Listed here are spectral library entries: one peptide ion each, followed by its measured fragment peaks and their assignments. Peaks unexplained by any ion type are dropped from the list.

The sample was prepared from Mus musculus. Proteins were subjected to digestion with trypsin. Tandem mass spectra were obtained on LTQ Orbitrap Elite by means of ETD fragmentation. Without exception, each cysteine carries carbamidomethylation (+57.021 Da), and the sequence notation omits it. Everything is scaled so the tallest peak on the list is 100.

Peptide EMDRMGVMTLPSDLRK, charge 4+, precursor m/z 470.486
131.09 20 z1
278.12 31 c2
287.19 86 z2
393.14 48 c3
400.28 46 z3
406.74 67 z7^2
457.26 65 z8^2
515.31 91 z4
522.78 28 z9^2
534.73 16 c9^2
549.24 94 c4
572.32 38 z10^2
600.83 51 z11^2
666.35 95 z12^2
680.28 36 c5
683.32 100 c12^2
737.31 40 c6
740.83 65 c13^2
744.40 45 z13^2
744.90 53 z13^2 isotope
797.37 61 c14^2
797.88 66 c14^2 isotope
801.92 25 z14^2
802.42 29 z14^2 isotope
812.47 21 z7
813.48 31 z7+H
836.37 22 c7
875.42 56 c15^2
967.41 54 c8
1068.46 48 c9
1332.70 27 z12+H
1365.64 17 c12
1366.63 23 c12 isotope
ID confidence: very high